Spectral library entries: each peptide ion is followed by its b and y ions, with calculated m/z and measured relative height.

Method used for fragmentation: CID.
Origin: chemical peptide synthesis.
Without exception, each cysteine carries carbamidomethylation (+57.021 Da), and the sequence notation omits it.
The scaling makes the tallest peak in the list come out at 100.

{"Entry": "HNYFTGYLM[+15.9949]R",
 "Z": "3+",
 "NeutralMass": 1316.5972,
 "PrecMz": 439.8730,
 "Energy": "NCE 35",
 "mass": [175.119, 218.123, 252.109, 281.624, 299.655, 322.154, 328.165, 332.148, 360.659, 378.689, 415.172, 435.238, 498.732, 562.241, 572.250, 598.302, 655.323, 663.289, 720.310, 756.371, 883.373],
 "RelativeIntensity": [16, 30, 2, 18, 70, 84, 75, 100, 9, 59, 25, 66, 59, 59, 20, 73, 93, 48, 86, 18, 20],
 "assignment": ["y1", "y3^2", "b2", "b4^2", "y4^2", "y2", "y5^2", "b5^2", "b6^2", "y6^2", "b3", "y3", "b8^2", "b4", "b9^2", "y4", "y5", "b5", "b6", "y6", "b7"]}

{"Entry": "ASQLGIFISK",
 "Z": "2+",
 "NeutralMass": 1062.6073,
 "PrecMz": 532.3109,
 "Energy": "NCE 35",
 "mass": [234.145, 287.135, 347.229, 400.219, 453.276, 457.241, 494.297, 496.792, 570.325, 607.381, 664.403, 717.393, 777.487, 830.477, 905.545, 917.509],
 "RelativeIntensity": [13, 21, 10, 38, 44, 7, 41, 9, 20, 14, 100, 8, 42, 14, 8, 5],
 "assignment": ["y2", "b3", "y3", "b4", "y8^2", "b5", "y4", "y9^2", "b6", "y5", "y6", "b7", "y7", "b8", "y8", "b9"]}

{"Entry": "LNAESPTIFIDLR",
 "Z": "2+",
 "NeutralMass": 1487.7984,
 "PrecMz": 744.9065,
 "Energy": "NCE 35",
 "mass": [228.134, 288.203, 299.171, 388.737, 403.230, 428.214, 515.246, 516.314, 531.303, 595.824, 612.299, 631.343, 663.382, 688.364, 713.346, 776.466, 826.430, 877.514, 973.499, 974.567, 1061.599, 1086.583, 1190.642, 1201.610, 1261.679, 1314.694, 1375.722],
 "RelativeIntensity": [5, 14, 8, 1, 7, 13, 13, 13, 5, 1, 2, 15, 52, 44, 7, 6, 19, 5, 5, 100, 61, 6, 18, 8, 21, 5, 3],
 "assignment": ["b2", "y2", "b3", "y6^2", "y3", "b4", "b5", "y4", "y9^2", "y10^2", "b6", "y11^2", "y5", "y12^2", "b7", "y6", "b8", "y7", "b9", "y8", "y9", "b10", "y10", "b11", "y11", "b12", "y12"]}

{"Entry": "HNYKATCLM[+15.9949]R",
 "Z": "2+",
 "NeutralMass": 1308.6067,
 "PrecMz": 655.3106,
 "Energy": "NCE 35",
 "mass": [252.109, 415.172, 543.267, 586.781, 595.269, 614.305, 696.317, 767.354, 895.449, 1058.512, 1172.555],
 "RelativeIntensity": [56, 25, 19, 100, 12, 62, 31, 62, 50, 81, 12],
 "assignment": ["b2", "b3", "b4", "y9^2", "y4", "b5", "y5", "y6", "y7", "y8", "y9"]}

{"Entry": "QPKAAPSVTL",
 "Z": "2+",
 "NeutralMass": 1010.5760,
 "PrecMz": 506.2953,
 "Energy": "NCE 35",
 "mass": [233.150, 332.218, 390.224, 419.250, 440.748, 496.288, 516.303, 587.340, 779.441, 880.489],
 "RelativeIntensity": [100, 5, 5, 5, 69, 8, 41, 3, 31, 5],
 "assignment": ["y2", "y3", "b8^2", "y4", "b9^2", "b5", "y5", "y6", "b8", "b9"]}

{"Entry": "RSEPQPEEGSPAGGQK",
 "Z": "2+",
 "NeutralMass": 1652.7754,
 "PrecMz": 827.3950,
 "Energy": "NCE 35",
 "mass": [244.140, 275.171, 332.193, 373.183, 389.214, 460.251, 470.236, 549.247, 557.304, 597.773, 598.294, 633.291, 641.307, 644.336, 661.802, 690.313, 695.347, 701.358, 754.342, 830.400, 953.432, 959.443, 1010.454, 1056.496, 1097.486, 1194.539, 1265.576, 1281.607, 1322.597, 1379.619, 1410.650, 1497.682, 1507.677],
 "RelativeIntensity": [3, 2, 7, 35, 16, 5, 4, 1, 66, 1, 100, 2, 1, 14, 3, 1, 13, 56, 4, 2, 69, 2, 20, 78, 96, 2, 28, 52, 18, 18, 2, 3, 17],
 "assignment": ["b2", "y2", "y3", "b3", "y4", "y5", "b4", "b10^2", "y6", "b11^2", "b5", "b12^2", "y13^2", "y7", "b13^2", "b14^2", "b6", "y8", "b15^2", "y9", "b8", "y10", "b9", "y11", "b10", "b11", "b12", "y13", "b13", "b14", "y14", "y15", "b15"]}

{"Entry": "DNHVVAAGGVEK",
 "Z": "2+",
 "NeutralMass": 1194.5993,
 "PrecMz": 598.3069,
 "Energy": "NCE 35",
 "mass": [276.155, 367.136, 375.224, 432.245, 460.733, 466.204, 483.772, 489.267, 540.793, 560.304, 565.273, 631.341, 636.310, 707.347, 730.409, 764.369, 821.390, 829.478, 920.458, 966.537, 1049.501],
 "RelativeIntensity": [4, 30, 1, 3, 2, 39, 60, 17, 35, 17, 26, 34, 10, 12, 100, 3, 4, 39, 8, 5, 9],
 "assignment": ["y2", "b3", "y3", "y4", "b10^2", "b4", "y10^2", "y5", "y11^2", "y6", "b5", "y7", "b6", "b7", "y8", "b8", "b9", "y9", "b10", "y10", "b11"]}

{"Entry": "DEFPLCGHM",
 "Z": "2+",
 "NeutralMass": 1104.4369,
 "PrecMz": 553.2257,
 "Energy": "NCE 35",
 "mass": [245.077, 344.139, 357.657, 392.145, 431.191, 478.700, 489.198, 495.712, 504.169, 602.282, 617.253, 714.306, 762.313, 861.375, 956.393],
 "RelativeIntensity": [38, 7, 10, 32, 51, 7, 6, 1, 7, 2, 4, 100, 7, 31, 3],
 "assignment": ["b2", "y3", "y6^2", "b3", "y7^2", "b8^2", "b4", "y8^2", "y4", "b5", "y5", "y6", "b6", "y7", "b8"]}

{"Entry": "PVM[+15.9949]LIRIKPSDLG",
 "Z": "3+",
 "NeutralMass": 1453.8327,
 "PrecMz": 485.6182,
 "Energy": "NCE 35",
 "mass": [189.123, 197.128, 344.164, 363.720, 391.182, 420.262, 443.261, 457.248, 488.235, 499.803, 532.836, 556.345, 570.332, 576.352, 616.330, 629.863, 633.866, 679.397, 690.408, 726.433, 729.414, 839.517, 967.612],
 "RelativeIntensity": [7, 17, 14, 12, 2, 7, 5, 22, 3, 9, 2, 29, 10, 16, 5, 100, 43, 90, 21, 3, 3, 3, 2],
 "assignment": ["y2", "b2", "b3", "b6^2", "y4", "b7^2", "y8^2", "b4", "y5", "y9^2", "b9^2", "y10^2", "b5", "b10^2", "y6", "y11^2", "b11^2", "y12^2", "b12^2", "b6", "y7", "b7", "b8"]}

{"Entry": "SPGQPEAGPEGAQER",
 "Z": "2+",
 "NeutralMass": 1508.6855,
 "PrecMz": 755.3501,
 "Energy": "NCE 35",
 "mass": [242.114, 370.172, 432.220, 503.257, 560.279, 570.768, 596.267, 634.797, 663.308, 667.305, 689.321, 711.834, 724.326, 786.374, 843.396, 914.433, 950.421, 1043.475, 1078.480, 1140.528, 1325.608, 1335.581],
 "RelativeIntensity": [1, 21, 3, 1, 8, 36, 3, 2, 4, 6, 1, 8, 2, 12, 27, 15, 3, 3, 1, 100, 3, 2],
 "assignment": ["b3", "b4", "y3", "y4", "y5", "y11^2", "b6", "y12^2", "y13^2", "b7", "y6", "y14^2", "b8", "y7", "y8", "y9", "b10", "y10", "b12", "y11", "y13", "b14"]}

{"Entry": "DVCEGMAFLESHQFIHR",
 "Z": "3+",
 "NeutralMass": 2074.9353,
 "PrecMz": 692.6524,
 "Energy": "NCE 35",
 "mass": [215.103, 375.133, 462.744, 504.176, 527.265, 561.197, 572.330, 583.807, 657.341, 700.389, 752.813, 758.380, 763.275, 786.891, 826.348, 837.448, 851.412, 924.480, 931.427],
 "RelativeIntensity": [2, 4, 1, 2, 2, 2, 1, 2, 11, 1, 1, 7, 2, 46, 2, 2, 44, 2, 100],
 "assignment": ["b2", "b3", "y7^2", "b4", "y8^2", "b5", "y4", "y9^2", "y10^2", "y5", "b13^2", "y12^2", "b7", "y13^2", "b14^2", "y6", "y14^2", "y7", "y15^2"]}